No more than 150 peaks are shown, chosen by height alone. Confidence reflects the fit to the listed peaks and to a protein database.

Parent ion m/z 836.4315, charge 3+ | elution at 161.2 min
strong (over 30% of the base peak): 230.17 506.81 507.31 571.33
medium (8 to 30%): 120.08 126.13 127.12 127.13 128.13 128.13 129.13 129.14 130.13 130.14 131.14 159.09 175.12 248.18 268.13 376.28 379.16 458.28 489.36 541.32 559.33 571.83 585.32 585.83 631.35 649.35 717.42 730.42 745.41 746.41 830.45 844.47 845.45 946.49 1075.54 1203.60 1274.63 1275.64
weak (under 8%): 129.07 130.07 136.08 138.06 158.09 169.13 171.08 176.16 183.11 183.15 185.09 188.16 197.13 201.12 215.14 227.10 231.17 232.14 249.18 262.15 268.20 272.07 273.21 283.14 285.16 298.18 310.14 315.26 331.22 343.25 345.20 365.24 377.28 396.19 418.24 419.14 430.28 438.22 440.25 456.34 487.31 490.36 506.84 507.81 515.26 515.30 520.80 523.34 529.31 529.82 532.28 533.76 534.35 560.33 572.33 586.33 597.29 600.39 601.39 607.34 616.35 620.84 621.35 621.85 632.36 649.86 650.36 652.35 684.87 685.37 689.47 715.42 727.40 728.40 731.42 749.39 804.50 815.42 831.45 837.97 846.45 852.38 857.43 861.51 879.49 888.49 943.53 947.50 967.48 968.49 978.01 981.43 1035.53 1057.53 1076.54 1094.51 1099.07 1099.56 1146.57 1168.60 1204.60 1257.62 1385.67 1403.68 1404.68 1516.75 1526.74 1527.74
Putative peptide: (tmt)-DITWVM(ox)LEAGAETDVVNSVGR
How sure: probable, 90%
Alternative assignments: nothing close
Mods: a TMT 6/10/11-plex tag on the N-terminus and oxidation on M6 | Chemical formula: C105[13C]4H176N27[15N]O37S | Calculated mass: 2506.2576 Da | Mass error: +6.0 ppm | Bonds covered: 19 of 20 | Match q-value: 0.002 | From protein: Ankyrin repeat and MYND domain-containing protein 2 (ANKMY2, Q8IV38) | Protein's organism: Homo sapiens | Stretches of unproven order: S18-V19
Peak identities: 126.13 = reporter ion | 127.12 = reporter ion | 127.13 = reporter ion | 128.13 = reporter ion | 128.13 = reporter ion | 129.13 = reporter ion | 129.14 = reporter ion | 130.13 = reporter ion | 130.14 = reporter ion | 131.14 = reporter ion | 158.09 = y1-NH3 | 159.09 = imm. W | 175.12 = y1 | 230.17 = intact tag | 231.17 = intact tag iso1 | 232.14 = y2 | 345.20 = b1 | 418.24 = y4 | 430.28 = a2 | 458.28 = b2 | 515.26 = y5-NH3 | 532.28 = y5 | 541.32 = b3-H2O | 559.33 = b3 | 560.33 = b3 iso1 | 631.35 = y6 | 632.36 = y6 iso1 | 717.42 = a4 | 727.40 = b4-H2O | 728.40 = b4-H2O iso1 | 730.42 = y7 | 731.42 = y7 iso1 | 745.41 = b4 | 746.41 = b4 iso1 | 844.47 = b5 | 845.45 = y8 | 846.45 = y8 iso1 | 946.49 = y9 | 947.50 = y9 iso1 | 1057.53 = y10-H2O | 1075.54 = y10 | 1076.54 = y10 iso1 | 1146.57 = y11 | 1203.60 = y12 | 1204.60 = y12 iso1 | 1257.62 = y13-NH3 | 1274.63 = y13 | 1275.64 = y13 iso1 | 1385.67 = y14-H2O | 1403.68 = y14 | 1404.68 = y14 iso1 | 1516.75 = y15

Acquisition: Derived from Homo sapiens. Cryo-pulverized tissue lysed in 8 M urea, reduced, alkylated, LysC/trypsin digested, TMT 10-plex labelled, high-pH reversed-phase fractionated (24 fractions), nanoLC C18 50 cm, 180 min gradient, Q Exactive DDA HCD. Sample conditions: material: lung tissue; clinical group: never-smoker lung adenocarcinoma without EGFR or ALK alteration; extract: tryptic peptides, high-pH reversed-phase fraction, global proteome; fraction: 17. Cleaved with trypsin. Fragmentation by HCD; spectra measured on Q Exactive.